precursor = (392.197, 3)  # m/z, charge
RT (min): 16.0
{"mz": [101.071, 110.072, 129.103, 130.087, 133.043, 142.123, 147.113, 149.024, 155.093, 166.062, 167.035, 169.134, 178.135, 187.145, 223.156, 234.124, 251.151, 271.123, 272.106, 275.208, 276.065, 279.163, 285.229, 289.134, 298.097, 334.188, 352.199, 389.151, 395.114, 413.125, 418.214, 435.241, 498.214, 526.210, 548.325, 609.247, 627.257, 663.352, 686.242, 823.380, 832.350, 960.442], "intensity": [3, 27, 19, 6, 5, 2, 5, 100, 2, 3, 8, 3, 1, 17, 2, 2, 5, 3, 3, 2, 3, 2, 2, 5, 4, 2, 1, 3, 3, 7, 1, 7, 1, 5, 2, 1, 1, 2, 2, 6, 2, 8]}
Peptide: TLHC[Carbamidomethyl]DIC[Carbamidomethyl]KK [0.99]
Molecular formula: C48H83N15O15S2 | Monoisotopic mass: 1173.5634 Da | Backbone bonds with an ion: 7 of 8 | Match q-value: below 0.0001 | Neutral mass: 1173.569 Da | Order not fixed by the main ion series: T1-L2
Explained peaks: [(110.072, "immonium H"), (129.103, "y1-H2O"), (130.087, "y1-NH3"), (133.043, "immonium C(cam)"), (147.113, "y1"), (187.145, "a2"), (275.208, "y2"), (334.188, "b3-H2O"), (352.199, "b3"), (389.151, "internal C[Carbamidomethyl]DI"), (413.125, "internal HC[Carbamidomethyl]D"), (418.214, "y3-NH3"), (435.241, "y3"), (526.210, "internal LHC[Carbamidomethyl]D"), (548.325, "y4"), (609.247, "b5-H2O"), (627.257, "b5"), (663.352, "y5"), (823.380, "y6"), (960.442, "y7")]

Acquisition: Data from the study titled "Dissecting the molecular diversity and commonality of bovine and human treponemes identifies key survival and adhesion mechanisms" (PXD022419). Sample conditions: material: cell pellet. Protein cleavage by trypsin. The measurements were made on Q Exactive.